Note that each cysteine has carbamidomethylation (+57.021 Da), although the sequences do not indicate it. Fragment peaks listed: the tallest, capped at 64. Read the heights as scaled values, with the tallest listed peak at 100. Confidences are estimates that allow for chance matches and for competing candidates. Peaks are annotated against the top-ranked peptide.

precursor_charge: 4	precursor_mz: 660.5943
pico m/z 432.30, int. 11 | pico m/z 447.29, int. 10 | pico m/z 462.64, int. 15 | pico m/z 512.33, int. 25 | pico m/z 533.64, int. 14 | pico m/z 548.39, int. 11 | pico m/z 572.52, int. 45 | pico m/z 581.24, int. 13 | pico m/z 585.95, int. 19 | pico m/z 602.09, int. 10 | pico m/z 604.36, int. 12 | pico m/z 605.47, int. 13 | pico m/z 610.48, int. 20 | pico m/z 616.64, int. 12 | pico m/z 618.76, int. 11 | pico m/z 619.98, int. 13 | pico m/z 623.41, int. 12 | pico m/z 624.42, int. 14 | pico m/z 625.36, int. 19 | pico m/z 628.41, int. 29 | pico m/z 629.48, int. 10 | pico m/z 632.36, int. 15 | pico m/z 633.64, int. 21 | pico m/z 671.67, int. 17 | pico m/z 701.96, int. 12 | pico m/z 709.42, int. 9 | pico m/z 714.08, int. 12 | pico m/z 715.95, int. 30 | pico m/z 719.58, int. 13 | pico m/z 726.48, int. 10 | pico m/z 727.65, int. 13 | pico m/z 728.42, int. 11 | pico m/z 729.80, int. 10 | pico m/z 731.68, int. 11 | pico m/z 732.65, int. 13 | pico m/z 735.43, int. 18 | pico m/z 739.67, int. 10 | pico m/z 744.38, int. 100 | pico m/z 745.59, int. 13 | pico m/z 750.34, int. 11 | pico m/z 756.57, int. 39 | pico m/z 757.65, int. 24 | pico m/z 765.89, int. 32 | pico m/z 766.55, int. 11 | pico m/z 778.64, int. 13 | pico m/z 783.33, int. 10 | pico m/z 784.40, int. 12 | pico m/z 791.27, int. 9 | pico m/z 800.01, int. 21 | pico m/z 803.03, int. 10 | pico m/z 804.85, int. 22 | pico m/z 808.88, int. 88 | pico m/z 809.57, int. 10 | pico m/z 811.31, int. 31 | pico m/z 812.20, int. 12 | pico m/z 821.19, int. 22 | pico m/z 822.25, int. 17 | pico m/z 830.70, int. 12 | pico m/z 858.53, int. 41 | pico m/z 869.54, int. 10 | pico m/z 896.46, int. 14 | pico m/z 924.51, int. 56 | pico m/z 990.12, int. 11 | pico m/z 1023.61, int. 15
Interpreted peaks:
ion	m/z
y4+	447.29
y5+	548.39
y7+	732.65
y8+	869.54
y13++	715.95
y14++	744.38
y15++	808.88
y16++	858.53
b7+	811.31
b8+	924.51
b9+	1023.61
b11++	605.47
b18++	990.12
b13++ or y14-H2O++	735.43
b7+ isotope	812.20
Putative peptide: (fo)-VIHDNFGIVEGLM(ox)TTVHAITATQK (30%); none of these (70%)
Precursor neutral mass: 2638.348 Da

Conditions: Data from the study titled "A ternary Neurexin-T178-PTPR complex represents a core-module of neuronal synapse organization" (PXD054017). Species listed for the study: Mus musculus and Rattus norvegicus. Sample conditions: material: brain membrane fraction; treatment: affinity purification with anti-GBRG2; method: Orbitrap Elite, CID top10. Enzymatic digestion was performed using trypsin. Fragments were measured at unit resolution, so match them within 0.5 m/z.